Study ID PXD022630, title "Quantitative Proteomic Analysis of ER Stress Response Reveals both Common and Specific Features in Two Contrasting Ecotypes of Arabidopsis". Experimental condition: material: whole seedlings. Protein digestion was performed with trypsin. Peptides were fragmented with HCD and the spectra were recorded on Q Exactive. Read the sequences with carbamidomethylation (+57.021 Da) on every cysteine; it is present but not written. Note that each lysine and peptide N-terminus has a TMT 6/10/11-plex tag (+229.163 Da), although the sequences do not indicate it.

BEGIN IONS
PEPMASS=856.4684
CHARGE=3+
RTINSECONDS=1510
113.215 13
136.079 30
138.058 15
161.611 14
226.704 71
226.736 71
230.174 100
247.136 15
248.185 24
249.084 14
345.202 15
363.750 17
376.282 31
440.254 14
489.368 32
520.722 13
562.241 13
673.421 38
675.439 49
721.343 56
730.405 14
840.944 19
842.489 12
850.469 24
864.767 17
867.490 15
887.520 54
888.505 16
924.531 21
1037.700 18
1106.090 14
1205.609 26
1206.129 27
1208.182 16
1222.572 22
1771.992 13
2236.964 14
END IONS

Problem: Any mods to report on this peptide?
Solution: No, nothing to report.

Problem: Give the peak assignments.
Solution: [(376.282, "y1"), (489.368, "y2"), (675.439, "y4"), (887.520, "y6"), (673.421, "y8^2+"), (867.490, "y12^2+"), (345.202, "b1"), (721.343, "b4"), (1222.572, "b9"), (840.944, "b11^2+"), (850.469, "precursor-H2O^3+"), (230.174, "tag ion")]

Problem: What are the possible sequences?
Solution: {"DNFDLGESDTKPDGELK": 0.99}

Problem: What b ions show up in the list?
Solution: b1, b4, b9 and b11.

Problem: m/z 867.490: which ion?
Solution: m/z: 867.490 | Ion: y12^2+ | Description: the last 12 residues (GESDTKPDGELK), charge 2+

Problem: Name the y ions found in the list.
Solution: y1, y2, y4, y6, y8 and y12.